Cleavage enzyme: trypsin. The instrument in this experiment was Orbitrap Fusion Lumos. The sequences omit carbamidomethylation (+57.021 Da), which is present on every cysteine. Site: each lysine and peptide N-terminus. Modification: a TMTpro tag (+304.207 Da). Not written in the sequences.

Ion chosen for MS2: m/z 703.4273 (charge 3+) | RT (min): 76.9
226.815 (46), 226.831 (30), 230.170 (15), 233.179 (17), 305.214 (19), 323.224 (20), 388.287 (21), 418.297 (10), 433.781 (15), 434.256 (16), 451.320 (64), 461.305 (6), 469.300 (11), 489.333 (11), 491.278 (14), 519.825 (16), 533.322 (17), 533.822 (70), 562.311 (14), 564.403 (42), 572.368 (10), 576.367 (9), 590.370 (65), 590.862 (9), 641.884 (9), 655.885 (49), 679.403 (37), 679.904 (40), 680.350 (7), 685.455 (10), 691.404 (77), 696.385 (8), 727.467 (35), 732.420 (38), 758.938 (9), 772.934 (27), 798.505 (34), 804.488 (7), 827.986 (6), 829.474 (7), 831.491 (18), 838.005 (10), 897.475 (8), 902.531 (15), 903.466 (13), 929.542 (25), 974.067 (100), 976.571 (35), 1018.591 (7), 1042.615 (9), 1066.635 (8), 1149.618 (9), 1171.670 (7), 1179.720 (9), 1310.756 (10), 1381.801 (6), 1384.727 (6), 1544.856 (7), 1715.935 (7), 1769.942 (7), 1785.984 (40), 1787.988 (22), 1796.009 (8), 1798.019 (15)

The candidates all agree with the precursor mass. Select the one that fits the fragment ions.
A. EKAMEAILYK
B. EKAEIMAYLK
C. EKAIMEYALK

Selected: B, EKAEIMAYLK.

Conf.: 0.99
Fragment annotation: {"intact tag": 305.214, "b2(2+)": 433.781, "b1": 434.256, "y1": 451.320, "b3(2+)": 469.300, "b4(2+)": 533.822, "y2": 564.403, "b5(2+)": 590.370, "b6(2+)": 655.885, "b7(2+)": 691.404, "y3": 727.467, "b8(2+)": 772.934, "y4": 798.505, "b9(2+)": 829.474, "y9(2+)": 838.005, "y5": 929.542, "y6": 1042.615, "b4": 1066.635, "y7": 1171.670, "b5": 1179.720, "b6": 1310.756, "b7": 1381.801, "b8": 1544.856}